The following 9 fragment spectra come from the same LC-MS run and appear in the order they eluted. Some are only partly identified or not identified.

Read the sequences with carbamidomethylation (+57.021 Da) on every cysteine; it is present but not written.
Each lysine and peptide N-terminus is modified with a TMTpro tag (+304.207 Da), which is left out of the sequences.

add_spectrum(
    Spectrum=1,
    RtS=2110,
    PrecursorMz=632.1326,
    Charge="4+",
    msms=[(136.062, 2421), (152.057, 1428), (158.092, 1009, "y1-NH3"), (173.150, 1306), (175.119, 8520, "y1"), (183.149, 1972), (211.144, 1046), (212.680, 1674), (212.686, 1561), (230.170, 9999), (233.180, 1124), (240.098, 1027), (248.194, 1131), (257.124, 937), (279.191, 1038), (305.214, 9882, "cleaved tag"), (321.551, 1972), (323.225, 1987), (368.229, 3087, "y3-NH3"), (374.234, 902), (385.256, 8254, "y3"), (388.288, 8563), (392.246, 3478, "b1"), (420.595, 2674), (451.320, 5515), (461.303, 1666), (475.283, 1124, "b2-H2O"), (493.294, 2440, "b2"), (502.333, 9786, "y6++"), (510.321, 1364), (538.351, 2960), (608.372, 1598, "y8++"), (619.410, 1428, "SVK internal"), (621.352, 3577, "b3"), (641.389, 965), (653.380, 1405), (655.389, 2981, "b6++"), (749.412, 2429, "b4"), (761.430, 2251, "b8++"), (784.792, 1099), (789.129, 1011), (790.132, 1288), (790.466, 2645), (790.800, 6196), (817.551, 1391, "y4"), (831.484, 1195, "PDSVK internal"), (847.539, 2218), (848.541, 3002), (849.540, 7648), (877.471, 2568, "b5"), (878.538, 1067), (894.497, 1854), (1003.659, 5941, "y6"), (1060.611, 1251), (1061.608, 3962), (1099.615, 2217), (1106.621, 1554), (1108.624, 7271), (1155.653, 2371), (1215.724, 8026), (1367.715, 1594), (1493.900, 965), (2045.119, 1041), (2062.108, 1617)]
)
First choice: STQQQKPDSVKPLR isolated at M+1
ID confidence: high
Chemical formula: C92[13C]21H193N25[15N]6O32 | Backbone bonds with an ion: 10 of 13 | Protein: Proliferation marker protein Ki-67 (Mki67, E9PVX6) | Organism: Mus musculus | Order taken from the database: P7-D8, S9-V10, P12-L13

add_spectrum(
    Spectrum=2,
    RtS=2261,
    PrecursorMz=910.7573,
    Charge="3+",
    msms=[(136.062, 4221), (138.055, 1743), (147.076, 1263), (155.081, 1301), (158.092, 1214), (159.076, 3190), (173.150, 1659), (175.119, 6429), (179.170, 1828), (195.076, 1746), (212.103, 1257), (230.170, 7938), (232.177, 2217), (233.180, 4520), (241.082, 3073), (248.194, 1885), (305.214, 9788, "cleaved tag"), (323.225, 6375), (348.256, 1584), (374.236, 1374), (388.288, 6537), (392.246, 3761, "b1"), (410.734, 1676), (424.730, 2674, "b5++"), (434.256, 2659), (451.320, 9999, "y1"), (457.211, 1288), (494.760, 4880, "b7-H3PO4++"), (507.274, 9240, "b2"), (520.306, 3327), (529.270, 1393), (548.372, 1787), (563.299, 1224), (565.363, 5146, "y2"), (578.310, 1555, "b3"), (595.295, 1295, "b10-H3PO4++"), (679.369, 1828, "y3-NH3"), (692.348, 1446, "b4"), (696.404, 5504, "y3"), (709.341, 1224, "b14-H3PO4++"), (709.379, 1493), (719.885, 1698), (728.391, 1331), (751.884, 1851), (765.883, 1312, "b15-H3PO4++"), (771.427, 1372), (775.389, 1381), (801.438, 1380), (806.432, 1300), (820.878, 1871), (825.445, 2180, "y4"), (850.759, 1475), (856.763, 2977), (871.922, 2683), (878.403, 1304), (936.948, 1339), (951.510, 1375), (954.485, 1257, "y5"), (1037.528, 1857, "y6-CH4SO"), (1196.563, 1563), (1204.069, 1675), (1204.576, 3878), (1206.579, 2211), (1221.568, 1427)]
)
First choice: SDANRAS(ph)SGGGGGGLM(ox)EEMNK isolated at M+1
ID confidence: fairly high
Chemical formula: C93[13C]14H180N29[15N]4O43PS2 | Backbone bonds with an ion: 10 of 20 | Protein: Ena/VASP-like protein (Evl, P70429) | Organism: Mus musculus | Order taken from the database: A6-M16

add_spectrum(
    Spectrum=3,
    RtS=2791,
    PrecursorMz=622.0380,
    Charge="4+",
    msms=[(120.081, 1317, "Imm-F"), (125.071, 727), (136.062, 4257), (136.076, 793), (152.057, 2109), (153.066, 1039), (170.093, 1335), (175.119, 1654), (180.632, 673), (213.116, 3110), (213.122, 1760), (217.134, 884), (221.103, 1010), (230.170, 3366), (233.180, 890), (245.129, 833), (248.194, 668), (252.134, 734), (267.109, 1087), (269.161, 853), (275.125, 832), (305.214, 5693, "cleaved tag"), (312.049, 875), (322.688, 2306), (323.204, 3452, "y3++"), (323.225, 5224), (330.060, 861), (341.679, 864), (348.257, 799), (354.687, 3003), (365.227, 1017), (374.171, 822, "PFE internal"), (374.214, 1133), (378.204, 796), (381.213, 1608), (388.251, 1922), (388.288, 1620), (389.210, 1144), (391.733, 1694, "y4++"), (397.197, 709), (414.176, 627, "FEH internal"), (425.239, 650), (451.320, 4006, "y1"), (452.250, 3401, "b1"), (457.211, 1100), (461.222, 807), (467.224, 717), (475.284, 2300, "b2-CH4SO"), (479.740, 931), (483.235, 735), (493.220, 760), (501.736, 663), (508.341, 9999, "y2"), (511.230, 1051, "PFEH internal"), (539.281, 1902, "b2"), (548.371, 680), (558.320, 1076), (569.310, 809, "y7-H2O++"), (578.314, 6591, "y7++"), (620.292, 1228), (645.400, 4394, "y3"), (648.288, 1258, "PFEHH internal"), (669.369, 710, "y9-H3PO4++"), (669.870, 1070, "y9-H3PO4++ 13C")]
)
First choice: M(ox)STS(ph)QNS(ph)IPFEHHGK isolated at M+1
ID confidence: low
Alternative assignments: M(ox)ST(ph)SQNS(ph)IPFEHHGK isolated at M+1 (very low); M(ox)ST(ph)S(ph)QNSIPFEHHGK isolated at M+1 (very low)

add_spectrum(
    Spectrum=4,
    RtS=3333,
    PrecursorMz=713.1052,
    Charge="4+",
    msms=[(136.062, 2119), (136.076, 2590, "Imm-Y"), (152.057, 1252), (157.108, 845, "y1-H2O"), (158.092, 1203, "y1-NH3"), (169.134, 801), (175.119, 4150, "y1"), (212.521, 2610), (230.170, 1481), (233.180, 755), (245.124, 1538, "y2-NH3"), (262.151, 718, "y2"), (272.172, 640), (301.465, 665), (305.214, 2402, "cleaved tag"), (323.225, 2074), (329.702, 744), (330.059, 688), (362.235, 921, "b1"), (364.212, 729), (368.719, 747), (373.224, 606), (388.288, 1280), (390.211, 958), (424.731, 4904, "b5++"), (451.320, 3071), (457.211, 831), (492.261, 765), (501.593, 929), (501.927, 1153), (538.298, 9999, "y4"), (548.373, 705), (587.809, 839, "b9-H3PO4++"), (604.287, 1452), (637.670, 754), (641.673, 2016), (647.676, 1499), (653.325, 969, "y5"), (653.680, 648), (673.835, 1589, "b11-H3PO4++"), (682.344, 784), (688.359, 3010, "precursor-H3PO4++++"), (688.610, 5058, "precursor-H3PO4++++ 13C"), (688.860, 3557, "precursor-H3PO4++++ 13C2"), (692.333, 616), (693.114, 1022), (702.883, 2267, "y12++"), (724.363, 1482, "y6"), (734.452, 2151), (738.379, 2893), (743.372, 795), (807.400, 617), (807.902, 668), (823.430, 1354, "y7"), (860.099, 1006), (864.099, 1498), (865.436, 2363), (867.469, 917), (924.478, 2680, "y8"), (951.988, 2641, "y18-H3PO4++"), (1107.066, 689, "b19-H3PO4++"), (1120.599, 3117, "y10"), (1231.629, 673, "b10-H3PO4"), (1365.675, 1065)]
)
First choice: GNRTDGS(ph)ISGDRQPVTVADYISR isolated at M+1
ID confidence: low
Alternative assignments: GNRTDGSIS(ph)GDRQPVTVADYISR isolated at M+1 (low)
Protein: RNA-binding protein FXR2 (Fxr2, Q9WVR4) | Organism: Mus musculus

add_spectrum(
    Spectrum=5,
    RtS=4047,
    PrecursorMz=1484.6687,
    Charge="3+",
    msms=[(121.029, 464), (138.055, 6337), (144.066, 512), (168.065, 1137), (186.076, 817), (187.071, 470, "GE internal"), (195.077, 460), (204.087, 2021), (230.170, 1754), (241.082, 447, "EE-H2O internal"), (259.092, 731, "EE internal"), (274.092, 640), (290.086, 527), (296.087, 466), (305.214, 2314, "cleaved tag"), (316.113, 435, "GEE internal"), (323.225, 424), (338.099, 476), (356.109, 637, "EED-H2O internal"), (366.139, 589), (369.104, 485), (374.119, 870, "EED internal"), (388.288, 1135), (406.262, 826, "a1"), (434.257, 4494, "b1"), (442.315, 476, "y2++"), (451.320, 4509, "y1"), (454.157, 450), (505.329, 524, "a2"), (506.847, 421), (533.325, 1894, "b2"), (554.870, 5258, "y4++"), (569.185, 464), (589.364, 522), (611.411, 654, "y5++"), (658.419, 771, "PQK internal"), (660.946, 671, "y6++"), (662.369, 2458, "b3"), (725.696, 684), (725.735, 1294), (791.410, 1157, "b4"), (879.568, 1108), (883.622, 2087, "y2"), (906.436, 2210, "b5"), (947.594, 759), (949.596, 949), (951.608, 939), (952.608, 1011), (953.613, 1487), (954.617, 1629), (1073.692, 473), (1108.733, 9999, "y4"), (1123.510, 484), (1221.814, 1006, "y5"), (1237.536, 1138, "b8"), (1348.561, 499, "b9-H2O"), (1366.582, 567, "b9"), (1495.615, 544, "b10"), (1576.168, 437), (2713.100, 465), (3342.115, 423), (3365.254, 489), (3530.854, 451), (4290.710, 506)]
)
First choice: EVEEDSEDEEM(ox)S(ph)EDEDDSSGEEEVVIPQKK isolated at M+2
ID confidence: low
Alternative assignments: EVEEDSEDEEM(ox)SEDEDDS(ph)SGEEEVVIPQKK isolated at M+2 (very low); EVEEDSEDEEM(ox)SEDEDDSS(ph)GEEEVVIPQKK isolated at M+2 (very low)
Protein: Nucleolin (Ncl, P09405) | Organism: Mus musculus

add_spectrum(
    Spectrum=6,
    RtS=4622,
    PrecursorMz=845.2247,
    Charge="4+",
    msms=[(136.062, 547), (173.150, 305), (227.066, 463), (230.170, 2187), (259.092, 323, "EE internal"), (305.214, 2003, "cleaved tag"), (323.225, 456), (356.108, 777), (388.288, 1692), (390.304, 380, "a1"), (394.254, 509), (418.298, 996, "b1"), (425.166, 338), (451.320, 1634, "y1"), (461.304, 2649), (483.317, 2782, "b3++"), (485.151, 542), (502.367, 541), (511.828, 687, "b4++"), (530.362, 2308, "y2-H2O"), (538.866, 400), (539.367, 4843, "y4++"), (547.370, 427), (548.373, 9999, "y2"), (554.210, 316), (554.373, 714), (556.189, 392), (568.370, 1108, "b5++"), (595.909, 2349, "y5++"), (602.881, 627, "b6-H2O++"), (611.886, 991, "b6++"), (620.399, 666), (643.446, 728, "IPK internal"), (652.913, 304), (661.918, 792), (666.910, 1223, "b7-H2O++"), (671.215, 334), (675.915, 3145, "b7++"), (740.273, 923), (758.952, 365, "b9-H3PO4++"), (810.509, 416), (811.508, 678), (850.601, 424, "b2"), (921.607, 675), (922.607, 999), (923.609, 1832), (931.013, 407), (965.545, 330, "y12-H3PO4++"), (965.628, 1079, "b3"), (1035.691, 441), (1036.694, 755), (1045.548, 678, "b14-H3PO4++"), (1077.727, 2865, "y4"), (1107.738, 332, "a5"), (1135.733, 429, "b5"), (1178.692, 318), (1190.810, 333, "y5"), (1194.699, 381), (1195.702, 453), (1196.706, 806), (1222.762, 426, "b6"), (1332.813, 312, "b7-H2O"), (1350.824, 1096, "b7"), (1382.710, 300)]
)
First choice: LKN(deam)GLSQPS(ph)EEEADIPKPK
ID confidence: fairly high
Chemical formula: C122[13C]28H250N27[15N]8O48P | Error: +1.8 ppm | Backbone bonds with an ion: 11 of 18 | Protein: Nucleolar RNA helicase 2 (Ddx21, Q9JIK5) | Organism: Mus musculus | Order taken from the database: P8-D14, P16-K17

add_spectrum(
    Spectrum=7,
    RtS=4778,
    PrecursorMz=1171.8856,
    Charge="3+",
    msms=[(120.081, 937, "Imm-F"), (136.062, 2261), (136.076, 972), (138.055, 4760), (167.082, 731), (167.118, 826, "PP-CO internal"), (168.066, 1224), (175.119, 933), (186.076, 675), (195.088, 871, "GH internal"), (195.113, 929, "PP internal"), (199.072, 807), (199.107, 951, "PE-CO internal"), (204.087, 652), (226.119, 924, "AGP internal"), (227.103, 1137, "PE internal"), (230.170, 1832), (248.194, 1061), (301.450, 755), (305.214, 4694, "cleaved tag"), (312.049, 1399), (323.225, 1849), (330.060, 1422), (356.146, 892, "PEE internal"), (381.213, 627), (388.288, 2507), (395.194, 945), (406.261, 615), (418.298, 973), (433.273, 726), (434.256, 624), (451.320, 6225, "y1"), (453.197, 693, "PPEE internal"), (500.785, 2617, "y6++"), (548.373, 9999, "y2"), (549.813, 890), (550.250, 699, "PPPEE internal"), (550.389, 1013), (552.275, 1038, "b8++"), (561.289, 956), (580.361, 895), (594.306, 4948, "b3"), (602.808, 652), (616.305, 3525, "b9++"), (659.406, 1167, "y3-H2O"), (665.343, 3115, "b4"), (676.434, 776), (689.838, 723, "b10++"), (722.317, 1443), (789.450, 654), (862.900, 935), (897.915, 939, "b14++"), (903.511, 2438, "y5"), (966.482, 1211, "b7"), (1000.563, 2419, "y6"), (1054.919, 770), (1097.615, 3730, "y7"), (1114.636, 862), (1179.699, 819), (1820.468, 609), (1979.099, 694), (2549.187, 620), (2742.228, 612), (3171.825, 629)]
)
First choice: SSDAPFGHQFSEEAAGPLS(ph)DPPPEEPK isolated at M+2
ID confidence: fairly high
Chemical formula: C140[13C]14H230N33[15N]4O54P | Backbone bonds with an ion: 12 of 26 | Protein: G patch domain-containing protein 8 (Gpatch8, A2A6A1) | Organism: Mus musculus | Order taken from the database: S1-D3, P5-G7, S11-A14, A15-D20, P23-E25

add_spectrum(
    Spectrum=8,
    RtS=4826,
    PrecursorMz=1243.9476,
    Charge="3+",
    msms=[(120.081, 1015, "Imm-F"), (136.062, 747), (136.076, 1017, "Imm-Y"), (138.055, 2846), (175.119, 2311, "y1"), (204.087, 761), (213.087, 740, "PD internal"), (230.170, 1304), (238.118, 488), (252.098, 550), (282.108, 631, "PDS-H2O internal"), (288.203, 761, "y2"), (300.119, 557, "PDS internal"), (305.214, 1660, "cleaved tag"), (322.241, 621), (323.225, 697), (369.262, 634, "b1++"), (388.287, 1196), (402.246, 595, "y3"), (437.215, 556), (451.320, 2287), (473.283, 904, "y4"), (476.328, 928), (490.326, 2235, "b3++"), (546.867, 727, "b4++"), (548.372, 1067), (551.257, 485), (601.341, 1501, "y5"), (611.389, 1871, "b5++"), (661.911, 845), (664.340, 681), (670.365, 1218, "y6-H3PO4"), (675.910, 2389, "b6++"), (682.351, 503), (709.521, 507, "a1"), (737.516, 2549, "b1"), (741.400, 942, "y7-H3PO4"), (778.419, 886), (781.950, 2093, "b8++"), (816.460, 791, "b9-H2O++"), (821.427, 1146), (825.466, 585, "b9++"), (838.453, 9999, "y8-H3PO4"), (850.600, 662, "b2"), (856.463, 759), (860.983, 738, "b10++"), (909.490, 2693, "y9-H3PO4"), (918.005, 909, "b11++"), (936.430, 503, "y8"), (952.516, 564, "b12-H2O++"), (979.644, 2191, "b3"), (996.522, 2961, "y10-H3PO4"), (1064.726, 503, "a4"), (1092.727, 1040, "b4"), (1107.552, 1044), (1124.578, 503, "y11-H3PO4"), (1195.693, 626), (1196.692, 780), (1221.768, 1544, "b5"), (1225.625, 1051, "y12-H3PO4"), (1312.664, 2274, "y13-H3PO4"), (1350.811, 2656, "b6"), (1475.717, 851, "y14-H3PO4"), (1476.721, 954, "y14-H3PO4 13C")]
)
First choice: KLELEEPDSANSSFYSTQSAPAS(ph)QANLR isolated at M+1
ID confidence: high
Chemical formula: C145[13C]14H253N38[15N]4O58P | Backbone bonds with an ion: 16 of 27 | Protein: Nuclear mitotic apparatus protein 1 (Numa1, E9Q7G0) | Organism: Mus musculus | Order taken from the database: P7-D8, S12-A20, P21-S23

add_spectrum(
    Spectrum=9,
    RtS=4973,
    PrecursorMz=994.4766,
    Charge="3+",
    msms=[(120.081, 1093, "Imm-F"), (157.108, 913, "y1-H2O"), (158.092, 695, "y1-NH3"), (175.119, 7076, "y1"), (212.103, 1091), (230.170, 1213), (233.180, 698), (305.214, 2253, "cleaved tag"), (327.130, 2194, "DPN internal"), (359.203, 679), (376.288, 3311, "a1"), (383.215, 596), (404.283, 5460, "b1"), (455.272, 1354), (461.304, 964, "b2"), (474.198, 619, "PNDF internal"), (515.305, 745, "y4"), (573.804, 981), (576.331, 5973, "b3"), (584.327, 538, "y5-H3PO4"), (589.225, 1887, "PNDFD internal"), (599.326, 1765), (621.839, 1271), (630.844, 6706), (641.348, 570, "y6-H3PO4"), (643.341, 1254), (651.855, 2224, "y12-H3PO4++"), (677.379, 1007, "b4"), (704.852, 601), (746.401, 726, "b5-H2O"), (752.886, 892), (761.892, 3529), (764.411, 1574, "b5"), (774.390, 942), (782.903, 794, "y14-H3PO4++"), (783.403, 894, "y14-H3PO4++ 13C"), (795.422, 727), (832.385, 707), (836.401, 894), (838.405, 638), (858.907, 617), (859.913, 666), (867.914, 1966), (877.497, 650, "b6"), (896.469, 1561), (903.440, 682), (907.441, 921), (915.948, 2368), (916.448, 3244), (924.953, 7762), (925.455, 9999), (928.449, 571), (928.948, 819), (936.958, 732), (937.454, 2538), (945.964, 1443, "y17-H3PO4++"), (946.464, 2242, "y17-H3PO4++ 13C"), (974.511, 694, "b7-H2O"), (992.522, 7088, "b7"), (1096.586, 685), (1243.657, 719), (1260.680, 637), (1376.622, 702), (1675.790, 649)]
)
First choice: VGDTSLDPNDFDFTVTGRGS(ph)PSRR isolated at M+1
ID confidence: medium
Alternative assignments: VGDTSLDPNDFDFTVTGRGSPS(ph)RR isolated at M+1 (very low)
Protein: Methyl-CpG-binding protein 2 (Mecp2, Q9Z2D6) | Organism: Mus musculus

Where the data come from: Derived from Mus musculus. Cells were lysed, digested, desalted and labelled with TMT16, then pooled. The pool was separated by high-pH HPLC into 40 fractions concatenated to 20. Phosphopeptides were enriched with TiO2 and analysed on a Q Exactive HF. Proteins were proteolysed with trypsin. Which instrument and fragmentation? Q Exactive HF and HCD.